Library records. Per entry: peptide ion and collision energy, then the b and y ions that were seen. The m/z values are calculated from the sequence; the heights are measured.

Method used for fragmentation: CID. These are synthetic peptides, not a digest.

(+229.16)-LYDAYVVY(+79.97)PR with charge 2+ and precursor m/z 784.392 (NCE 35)
272.172	6	y2
343.254	15	b1
506.318	9	b2
515.201	13	y3
614.270	19	y4
621.345	100	b3
692.382	15	b4
713.338	22	y5
855.445	28	b5
876.402	14	y6
947.439	91	y7
954.513	27	b6
1053.582	19	b7
1062.466	13	y8
1225.529	19	y9
1296.611	11	b8
1393.664	3	b9

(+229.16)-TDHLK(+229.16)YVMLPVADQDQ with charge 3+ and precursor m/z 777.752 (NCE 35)
262.103	4	y2
390.162	3	y3
446.245	8	b2
505.189	5	y4
527.326	8	b5²⁺
576.226	9	y5
583.304	2	b3
608.858	20	b6²⁺
658.392	57	b7²⁺
696.388	2	b4
723.913	100	b8²⁺
780.455	29	b9²⁺
828.981	7	b10²⁺
878.515	57	b11²⁺
885.431	7	y8
914.034	33	b12²⁺
971.547	39	b13²⁺
1016.472	3	y9
1035.577	33	b14²⁺
1093.090	34	b15²⁺
1115.540	2	y10
1559.902	2	b9

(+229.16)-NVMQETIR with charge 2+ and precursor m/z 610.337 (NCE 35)
175.119	14	y1
259.650	2	y4²⁺
288.203	8	y2
323.680	3	y5²⁺
344.213	52	b1
389.251	63	y3
438.734	1	y7²⁺
443.282	51	b2
518.293	13	y4
574.322	89	b3
646.352	17	y5
702.381	67	b4
777.392	58	y6
831.423	100	b5
876.461	46	y7
932.471	74	b6
1045.555	42	b7

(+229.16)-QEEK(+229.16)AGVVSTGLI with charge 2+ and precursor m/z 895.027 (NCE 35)
358.229	3	b1
487.271	12	b2
551.319	20	b6²⁺
587.374	16	y10²⁺
589.356	1	y6
600.853	24	b7²⁺
616.314	5	b3
650.387	51	b8²⁺
651.895	2	y11²⁺
693.903	17	b9²⁺
716.416	2	y12²⁺
744.427	19	b10²⁺
772.938	100	b11²⁺
816.483	9	y9
829.480	100	b12²⁺
973.572	4	b4
1044.609	5	b5
1101.630	4	b6
1173.740	4	y10
1200.699	9	b7
1299.767	8	b8
1302.783	3	y11
1386.799	1	b9
1431.826	2	y12